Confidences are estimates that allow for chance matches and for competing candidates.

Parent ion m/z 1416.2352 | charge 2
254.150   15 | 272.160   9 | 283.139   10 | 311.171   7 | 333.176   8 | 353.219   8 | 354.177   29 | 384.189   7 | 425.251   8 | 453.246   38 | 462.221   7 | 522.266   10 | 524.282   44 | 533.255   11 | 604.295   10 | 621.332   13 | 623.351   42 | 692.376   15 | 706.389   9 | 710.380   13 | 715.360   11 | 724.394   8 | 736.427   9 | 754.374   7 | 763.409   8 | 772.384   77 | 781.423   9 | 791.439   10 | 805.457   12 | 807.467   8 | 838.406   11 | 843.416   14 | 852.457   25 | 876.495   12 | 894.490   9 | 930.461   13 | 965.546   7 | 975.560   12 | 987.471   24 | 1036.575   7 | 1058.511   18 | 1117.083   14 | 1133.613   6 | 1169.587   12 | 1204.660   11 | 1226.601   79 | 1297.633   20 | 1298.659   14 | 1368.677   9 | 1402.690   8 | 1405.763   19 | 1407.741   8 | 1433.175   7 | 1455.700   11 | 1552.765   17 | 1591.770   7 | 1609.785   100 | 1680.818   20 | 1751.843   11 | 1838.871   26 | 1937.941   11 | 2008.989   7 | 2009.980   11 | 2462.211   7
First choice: LASVPAGGAVAVSAAPGSAAPAAGSAPAAAEE(+57.02)K
Posterior probability: 0.65
Next best: LASVPAGGAVAVSAAPGSAAPAAGSAPAAAEEK(+57.02), probability 0.05
Measured neutral mass: 2830.456 Da
Peaks accounted for (best match):
254.150 b3-H2O
272.160 b3
283.139 int(PAGG)
311.171 int(AAPA)
333.176 y2
353.219 b4-H2O
354.177 int(PAGGA)
384.189 int(PGSAA)
453.246 int(PAGGAV)
462.221 y3
533.255 y4
604.295 y5
706.389 b9-H2O
724.394 b9
754.374 y7-H2O
772.384 y7
805.457 b10-H2O
843.416 y8
876.495 b11-H2O
894.490 b11
930.461 y9
975.560 b12-H2O
987.471 y10
1058.511 y11
1133.613 b14-H2O
1204.660 b15-H2O
1226.601 y13
1297.633 y14
1368.677 y15
1455.700 y16
1591.770 y18-H2O
1609.785 y18
1680.818 y19
1751.843 y20
1838.871 y21
1937.941 y22
2008.989 y23
2009.980 y23 M+1

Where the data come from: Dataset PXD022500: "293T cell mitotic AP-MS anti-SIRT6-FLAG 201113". Sample species: Homo sapiens. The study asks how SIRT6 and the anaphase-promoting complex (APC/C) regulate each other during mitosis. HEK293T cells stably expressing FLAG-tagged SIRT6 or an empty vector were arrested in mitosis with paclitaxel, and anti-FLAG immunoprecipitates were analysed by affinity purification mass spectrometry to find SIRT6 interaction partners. Digestion protease: trypsin. Instrument and fragmentation method: Q Exactive HF, HCD.